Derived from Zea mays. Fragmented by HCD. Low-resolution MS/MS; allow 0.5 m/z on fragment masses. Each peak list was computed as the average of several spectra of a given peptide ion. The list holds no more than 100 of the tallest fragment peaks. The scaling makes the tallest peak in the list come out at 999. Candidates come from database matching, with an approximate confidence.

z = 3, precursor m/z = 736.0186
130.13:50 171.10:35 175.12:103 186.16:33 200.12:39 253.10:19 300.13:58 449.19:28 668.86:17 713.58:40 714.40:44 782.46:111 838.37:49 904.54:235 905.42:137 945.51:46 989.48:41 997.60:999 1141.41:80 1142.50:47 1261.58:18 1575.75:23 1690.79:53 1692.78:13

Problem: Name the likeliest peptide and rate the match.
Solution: VISVDEHERPFYVTDDER, 99%

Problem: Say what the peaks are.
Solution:
y1: 175.12
y7^2: 449.19
y9: 1141.41
y11^2: 713.58
y12^2: 782.46
y13: 1692.78
y14^2: 904.54
y16^2: 997.60
b3: 300.13
b4^2: 200.12
y9 M+1: 1142.50